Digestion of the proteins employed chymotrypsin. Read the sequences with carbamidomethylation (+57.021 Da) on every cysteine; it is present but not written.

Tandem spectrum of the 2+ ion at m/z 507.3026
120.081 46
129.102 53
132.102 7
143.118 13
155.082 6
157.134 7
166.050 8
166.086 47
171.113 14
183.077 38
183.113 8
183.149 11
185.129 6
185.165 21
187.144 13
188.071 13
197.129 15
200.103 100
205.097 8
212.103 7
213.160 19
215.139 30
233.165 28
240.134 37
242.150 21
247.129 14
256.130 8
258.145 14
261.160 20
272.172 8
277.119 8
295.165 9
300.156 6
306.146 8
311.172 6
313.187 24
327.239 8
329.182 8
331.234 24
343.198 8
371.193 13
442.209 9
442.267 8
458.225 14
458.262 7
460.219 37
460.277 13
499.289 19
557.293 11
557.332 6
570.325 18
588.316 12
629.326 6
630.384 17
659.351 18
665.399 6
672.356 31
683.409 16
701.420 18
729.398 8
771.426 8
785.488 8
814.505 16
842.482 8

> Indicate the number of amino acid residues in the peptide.
Its length is 10 residues.

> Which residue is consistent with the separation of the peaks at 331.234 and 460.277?
Peak-to-peak difference 129.043; matches glutamate (E), residue mass 129.043.

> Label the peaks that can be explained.
132.102  y1 +L
331.234  y3 +KA
460.277  y4 +E
630.384  y6 +GI
701.420  y7 +A
814.505  y8 +L
200.103  b2 +AQ
313.187  b3 +L
185.129  y2-18
442.267  y4-18
683.409  y7-18
183.077  b2-17
242.150  int LAG
300.156  int GIE
311.172  int EKA-18
329.182  int EKA
371.193  int AGIE

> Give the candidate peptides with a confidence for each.
1) AQLAGIEKAL	secure

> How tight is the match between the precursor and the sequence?
Theoretical m/z = 507.3031, thus error = -1.0 ppm.

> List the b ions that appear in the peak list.
b2 and b3.

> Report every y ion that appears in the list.
y1, y3, y4, y6, y7 and y8.